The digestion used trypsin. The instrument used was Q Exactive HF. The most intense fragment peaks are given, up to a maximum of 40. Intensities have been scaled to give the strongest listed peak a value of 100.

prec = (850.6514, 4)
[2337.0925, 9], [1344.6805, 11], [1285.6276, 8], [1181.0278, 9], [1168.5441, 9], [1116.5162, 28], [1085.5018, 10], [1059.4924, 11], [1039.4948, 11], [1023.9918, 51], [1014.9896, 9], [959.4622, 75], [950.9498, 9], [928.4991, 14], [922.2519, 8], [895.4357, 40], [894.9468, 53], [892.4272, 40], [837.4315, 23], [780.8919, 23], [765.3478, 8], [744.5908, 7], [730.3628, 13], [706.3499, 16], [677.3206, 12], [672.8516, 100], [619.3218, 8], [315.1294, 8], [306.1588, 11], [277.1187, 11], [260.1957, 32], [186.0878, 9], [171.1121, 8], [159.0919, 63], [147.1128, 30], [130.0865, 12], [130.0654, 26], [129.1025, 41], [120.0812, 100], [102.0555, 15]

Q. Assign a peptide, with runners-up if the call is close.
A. KASAFNSWFENAEEDLTDPVRC(+57.02)NSLEEIK [very high]

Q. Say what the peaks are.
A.
y1 147.1128
y2 260.1957
y11 1344.6805
y11(2+) 672.8516
y12(2+) 730.3628
y13(2+) 780.8919
y14(2+) 837.4315
y15(2+) 894.9468
y16(2+) 959.4622
y17(2+) 1023.9918
y18(2+) 1059.4924
y19(2+) 1116.5162
y20(2+) 1181.0278
b6 619.3218
b7 706.3499
b8 892.4272
b9 1039.4948
b10 1168.5441
b12(2+) 677.3206
y1-18 129.1025
y1-17 130.0865
y16-17(2+) 950.9498
y17-18(2+) 1014.9896
int NA 186.0878
int FE 277.1187
int ENA 315.1294
Imm-E 102.0555
Imm-F 120.0812
Imm-W 159.0919